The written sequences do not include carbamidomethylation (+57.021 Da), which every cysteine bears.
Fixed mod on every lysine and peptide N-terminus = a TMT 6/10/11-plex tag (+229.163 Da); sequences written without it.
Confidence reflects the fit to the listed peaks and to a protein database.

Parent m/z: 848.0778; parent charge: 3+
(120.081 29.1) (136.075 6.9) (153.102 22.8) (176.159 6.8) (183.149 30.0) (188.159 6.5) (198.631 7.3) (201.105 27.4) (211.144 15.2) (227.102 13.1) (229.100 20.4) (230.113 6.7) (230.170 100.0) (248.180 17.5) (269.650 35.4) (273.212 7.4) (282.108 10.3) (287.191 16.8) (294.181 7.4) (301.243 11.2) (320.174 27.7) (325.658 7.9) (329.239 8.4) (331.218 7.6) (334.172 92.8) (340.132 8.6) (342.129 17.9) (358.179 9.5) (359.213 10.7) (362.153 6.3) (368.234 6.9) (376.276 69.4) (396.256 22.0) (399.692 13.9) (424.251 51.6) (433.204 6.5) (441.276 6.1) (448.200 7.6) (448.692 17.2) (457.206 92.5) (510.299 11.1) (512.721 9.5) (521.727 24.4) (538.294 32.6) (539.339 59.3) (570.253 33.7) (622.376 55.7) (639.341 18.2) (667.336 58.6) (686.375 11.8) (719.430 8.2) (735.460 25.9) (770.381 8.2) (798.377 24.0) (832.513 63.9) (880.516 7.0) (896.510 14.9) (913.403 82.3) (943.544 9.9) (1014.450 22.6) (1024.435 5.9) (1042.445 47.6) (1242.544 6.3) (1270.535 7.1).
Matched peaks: [(376.276, "y1"), (539.339, "y2"), (686.375, "y3"), (896.510, "y5"), (287.191, "b1"), (424.251, "b2"), (538.294, "b3"), (269.650, "b3^2+"), (667.336, "b4"), (334.172, "b4^2+"), (798.377, "b5"), (399.692, "b5^2+"), (913.403, "b6"), (457.206, "b6^2+"), (1042.445, "b7"), (521.727, "b7^2+"), (570.253, "b8^2+"), (1270.535, "b9"), (622.376, "y3-CH4SO"), (735.460, "y4-CH4SO"), (832.513, "y5-CH4SO"), (325.658, "b4-NH3^2+"), (448.200, "b6-H2O^2+"), (448.692, "b6-NH3^2+"), (1024.435, "b7-H2O"), (512.721, "b7-H2O^2+"), (396.256, "a2"), (510.299, "a3"), (639.341, "a4"), (770.381, "a5"), (1014.450, "a7"), (1242.544, "a9"), (183.149, "PL-CO internal"), (201.105, "PM-CO internal"), (211.144, "PL internal"), (227.102, "EP internal"), (229.100, "PM internal"), (230.113, "TQ internal"), (342.129, "DEP internal"), (358.179, "PLM(ox) internal"), (120.081, "imm(F)"), (136.075, "imm(Y)"), (230.170, "intact tag")]
Call: GHNEMDEPMFTQPLM(ox)YK (confidence 0.99)
Formula: C106[13C]8H174N24[15N]2O33S3
Calculated mass: 2541.2108 Da
Precursor error: +0.3 ppm
Intensity explained: 86%
Backbone bonds with an ion: 13 of 16
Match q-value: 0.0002
Neutral mass: 2541.212 Da
Order not shown by the fragments: F10-Q12, P13-L14

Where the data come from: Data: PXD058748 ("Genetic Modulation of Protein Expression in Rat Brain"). Sampled organism(s): Rattus norvegicus. Recorded for this sample: material: whole brain. Digestion enzyme: trypsin. Measured on Orbitrap Fusion (HCD).